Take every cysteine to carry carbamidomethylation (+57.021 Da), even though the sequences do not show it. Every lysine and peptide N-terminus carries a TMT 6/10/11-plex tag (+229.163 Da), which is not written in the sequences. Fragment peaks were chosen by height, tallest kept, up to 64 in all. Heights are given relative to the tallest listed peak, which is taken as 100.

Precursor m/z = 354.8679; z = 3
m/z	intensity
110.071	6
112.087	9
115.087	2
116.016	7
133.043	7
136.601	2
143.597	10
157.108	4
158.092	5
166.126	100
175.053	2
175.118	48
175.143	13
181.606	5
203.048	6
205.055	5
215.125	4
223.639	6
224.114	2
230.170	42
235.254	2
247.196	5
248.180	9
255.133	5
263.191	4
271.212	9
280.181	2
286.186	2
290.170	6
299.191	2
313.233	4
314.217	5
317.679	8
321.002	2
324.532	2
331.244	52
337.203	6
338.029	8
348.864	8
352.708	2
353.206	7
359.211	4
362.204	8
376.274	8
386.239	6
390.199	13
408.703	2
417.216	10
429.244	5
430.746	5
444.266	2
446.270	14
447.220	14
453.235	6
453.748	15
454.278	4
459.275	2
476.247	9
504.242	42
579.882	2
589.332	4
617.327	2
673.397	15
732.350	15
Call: CNLALSR
Assignment confidence: good
Monoisotopic mass: 1061.5855 Da | Error: -3.4 ppm | Intensity explained: 39% | Bonds covered: 4 of 6 | Observed mass: 1061.582 Da
Peak assignments: {"112.087": "immonium R-NH3", "133.043": "immonium C(cam)", "157.108": "y1-H2O", "158.092": "y1-NH3", "175.118": "y1", "215.125": "y4-NH3^2", "223.639": "y4^2", "230.170": "intact tag", "280.181": "y5^2", "337.203": "y6^2", "348.864": "precursor-H2O^3", "362.204": "a1", "390.199": "b1", "429.244": "y4-NH3", "446.270": "y4", "476.247": "a2", "504.242": "b2", "589.332": "a3", "617.327": "b3", "673.397": "y6"}

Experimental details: organism=Mus musculus. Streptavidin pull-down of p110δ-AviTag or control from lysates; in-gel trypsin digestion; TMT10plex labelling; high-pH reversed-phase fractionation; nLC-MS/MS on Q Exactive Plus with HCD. Digest: trypsin. Precursors were fragmented using HCD; instrument: Q Exactive Plus.